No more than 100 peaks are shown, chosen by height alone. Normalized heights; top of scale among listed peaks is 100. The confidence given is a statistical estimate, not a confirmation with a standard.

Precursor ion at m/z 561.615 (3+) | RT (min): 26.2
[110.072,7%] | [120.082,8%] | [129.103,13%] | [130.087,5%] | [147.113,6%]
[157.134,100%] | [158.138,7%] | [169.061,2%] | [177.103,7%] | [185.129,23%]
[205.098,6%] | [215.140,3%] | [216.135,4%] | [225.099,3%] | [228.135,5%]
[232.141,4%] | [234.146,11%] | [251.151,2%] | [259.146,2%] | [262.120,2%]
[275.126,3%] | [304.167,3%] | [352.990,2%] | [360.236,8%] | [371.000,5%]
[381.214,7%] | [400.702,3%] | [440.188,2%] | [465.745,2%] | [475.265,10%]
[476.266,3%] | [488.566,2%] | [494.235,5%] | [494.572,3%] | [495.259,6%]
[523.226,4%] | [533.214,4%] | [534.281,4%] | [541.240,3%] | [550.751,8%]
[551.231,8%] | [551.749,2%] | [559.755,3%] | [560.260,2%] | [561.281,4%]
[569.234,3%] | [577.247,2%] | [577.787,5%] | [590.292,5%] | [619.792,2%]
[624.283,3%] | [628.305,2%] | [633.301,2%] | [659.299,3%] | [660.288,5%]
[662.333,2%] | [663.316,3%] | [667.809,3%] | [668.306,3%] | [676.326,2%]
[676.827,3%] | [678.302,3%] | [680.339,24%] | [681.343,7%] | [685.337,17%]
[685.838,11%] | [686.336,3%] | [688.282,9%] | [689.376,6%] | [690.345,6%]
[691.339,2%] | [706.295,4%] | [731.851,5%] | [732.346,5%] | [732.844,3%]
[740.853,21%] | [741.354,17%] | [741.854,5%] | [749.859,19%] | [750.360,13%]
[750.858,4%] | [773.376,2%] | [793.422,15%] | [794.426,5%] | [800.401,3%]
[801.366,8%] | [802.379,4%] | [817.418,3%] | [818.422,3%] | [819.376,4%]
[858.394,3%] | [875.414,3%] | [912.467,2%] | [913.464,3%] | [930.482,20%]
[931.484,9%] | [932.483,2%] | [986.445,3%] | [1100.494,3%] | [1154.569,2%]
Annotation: [(147.113, "y1+ +K"), (234.146, "y2+ +S"), (381.214, "y3+ +F"), (495.259, "y4+ +N"), (680.339, "y6+ +GQ"), (793.422, "y7+ +L"), (930.482, "y8+ +H"), (465.745, "y8++"), (1154.569, "y10+ +SH"), (577.787, "y10++"), (685.337, "y13++ +GGT"), (749.859, "y14++ +Q[Deamidated]"), (185.129, "b2+ +AI"), (129.103, "y1-H2O+"), (130.087, "y1-NH3+"), (216.135, "y2-H2O+"), (662.333, "y6-H2O+"), (663.316, "y6-NH3+"), (912.467, "y8-H2O+"), (913.464, "y8-NH3+"), (676.326, "y13-H2O++"), (676.827, "y13-NH3++"), (740.853, "y14-H2O++"), (157.134, "a2+"), (225.099, "internal SH"), (251.151, "internal HL"), (262.120, "internal NF"), (275.126, "internal HH"), (110.072, "imm. H"), (120.082, "imm. F"), (158.138, "a2+ isotope"), (681.343, "y6+ isotope"), (685.838, "y13++ isotope"), (686.336, "y13++ 2nd isotope"), (741.354, "y14-H2O++ isotope"), (741.854, "y14-H2O++ 2nd isotope"), (750.360, "y14++ isotope"), (750.858, "y14++ 2nd isotope"), (794.426, "y7+ isotope"), (931.484, "y8+ isotope"), (932.483, "y8+ 2nd isotope")]
Proposed sequence: AIQ[Deamidated]GGTSHHLGQNFSK
Confidence: 0.99
Theoretical neutral mass: 1681.8172 Da; From protein: Bifunctional glutamate/proline--tRNA ligase (EPRS1, P07814); Location: 1235-1250; Taxon: Homo sapiens; Neutral mass: 1681.823 Da
Likely interfering peptide: GFVQVDDGRK [z=2] - b2+ 205.098, b3+ 304.167, y3+ 360.236, y4+ 475.265, y5+ 590.292, y7+ 817.418

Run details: The sample was sourced from Homo sapiens. Cleavage enzyme: trypsin. How were the ions fragmented? By HCD.